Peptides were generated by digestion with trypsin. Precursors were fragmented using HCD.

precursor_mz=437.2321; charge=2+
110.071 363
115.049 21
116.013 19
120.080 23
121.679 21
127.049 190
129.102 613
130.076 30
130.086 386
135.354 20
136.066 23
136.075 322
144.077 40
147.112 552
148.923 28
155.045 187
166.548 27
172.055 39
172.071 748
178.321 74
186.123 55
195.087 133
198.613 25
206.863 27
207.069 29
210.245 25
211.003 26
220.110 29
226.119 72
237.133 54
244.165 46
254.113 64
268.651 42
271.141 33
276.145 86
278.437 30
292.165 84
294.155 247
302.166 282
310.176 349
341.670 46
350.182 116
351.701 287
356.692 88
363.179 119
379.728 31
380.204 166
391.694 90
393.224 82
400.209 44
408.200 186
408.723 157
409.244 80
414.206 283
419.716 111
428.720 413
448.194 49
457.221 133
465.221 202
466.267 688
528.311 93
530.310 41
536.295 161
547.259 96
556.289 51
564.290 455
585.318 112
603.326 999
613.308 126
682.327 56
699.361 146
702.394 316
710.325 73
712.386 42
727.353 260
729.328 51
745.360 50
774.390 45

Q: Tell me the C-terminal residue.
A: K, lysine.

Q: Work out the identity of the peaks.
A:
  110.07 imm(H)
  129.10 y1-H2O
  130.09 y1-NH3
  136.08 imm(Y)
  144.08 a2
  147.11 y1
  155.05 b2-NH3
  172.07 b2
  195.09 int. HG
  237.13 int. VH
  254.11 b3-NH3
  271.14 b3
  292.17 y2-H2O
  294.16 int. VHG
  302.17 y5 2+
  310.18 y2
  351.70 y6 2+
  380.20 a4
  393.22 int. VHGV
  400.21 y7-NH3 2+
  408.20 b4
  408.72 y7 2+
  409.24 y3
  428.72 parent-NH3 2+
  448.19 b5-NH3
  457.22 int. HGVY
  465.22 b5
  466.27 y4
  536.30 a6
  547.26 b6-NH3
  564.29 b6
  603.33 y5
  699.36 a7
  702.39 y6
  710.33 b7-NH3
  727.35 b7

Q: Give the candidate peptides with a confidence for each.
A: GNVHGVYK
Chance of being right: 0.99

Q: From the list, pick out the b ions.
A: b2, b3, b4, b5, b6 and b7.